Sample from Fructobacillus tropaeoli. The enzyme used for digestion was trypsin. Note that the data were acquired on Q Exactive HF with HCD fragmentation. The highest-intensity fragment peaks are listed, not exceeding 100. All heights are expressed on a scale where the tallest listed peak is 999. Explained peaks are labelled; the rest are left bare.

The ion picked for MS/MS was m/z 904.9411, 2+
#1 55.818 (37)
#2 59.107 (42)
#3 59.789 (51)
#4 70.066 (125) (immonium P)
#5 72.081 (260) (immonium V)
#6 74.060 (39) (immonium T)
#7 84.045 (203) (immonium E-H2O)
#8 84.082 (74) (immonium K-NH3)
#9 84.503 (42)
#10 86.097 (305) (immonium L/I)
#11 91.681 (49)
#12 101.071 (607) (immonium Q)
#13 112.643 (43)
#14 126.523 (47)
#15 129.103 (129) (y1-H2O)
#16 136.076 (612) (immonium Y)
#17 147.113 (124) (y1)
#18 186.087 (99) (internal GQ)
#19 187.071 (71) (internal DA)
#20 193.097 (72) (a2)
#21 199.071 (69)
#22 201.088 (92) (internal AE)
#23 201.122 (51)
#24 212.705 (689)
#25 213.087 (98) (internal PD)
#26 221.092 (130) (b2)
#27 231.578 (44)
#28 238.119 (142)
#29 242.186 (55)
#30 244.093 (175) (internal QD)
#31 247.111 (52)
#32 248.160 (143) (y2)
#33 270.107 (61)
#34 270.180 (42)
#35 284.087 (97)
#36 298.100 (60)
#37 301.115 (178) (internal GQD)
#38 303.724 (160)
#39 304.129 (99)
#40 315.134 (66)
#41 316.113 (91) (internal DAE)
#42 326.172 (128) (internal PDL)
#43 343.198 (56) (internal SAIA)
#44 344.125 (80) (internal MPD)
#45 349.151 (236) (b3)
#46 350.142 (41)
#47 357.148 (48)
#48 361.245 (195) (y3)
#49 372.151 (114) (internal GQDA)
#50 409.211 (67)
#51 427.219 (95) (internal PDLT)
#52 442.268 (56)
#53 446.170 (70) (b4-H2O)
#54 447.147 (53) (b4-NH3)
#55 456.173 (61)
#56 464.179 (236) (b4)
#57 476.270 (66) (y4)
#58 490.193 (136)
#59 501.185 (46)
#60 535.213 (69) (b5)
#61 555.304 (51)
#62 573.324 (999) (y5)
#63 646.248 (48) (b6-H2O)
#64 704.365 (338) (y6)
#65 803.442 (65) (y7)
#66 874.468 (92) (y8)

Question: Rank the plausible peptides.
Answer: YGQDAESAIAVMPDLTK (almost certain)

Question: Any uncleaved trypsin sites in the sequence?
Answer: None were missed.

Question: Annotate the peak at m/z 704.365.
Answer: The signal at m/z 704.365 is annotated y6: the last 6 residues (MPDLTK), charge 1+.

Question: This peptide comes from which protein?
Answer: Exopolysaccharide export protein/domain GumC/Wzc1 (GumC) (R53137_KAKDMLNK_00104, A0ABN9YNG7), residues 2628 to 2644.

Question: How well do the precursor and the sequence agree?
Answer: By calculation the m/z is 904.9404, which means an error of +0.8 ppm.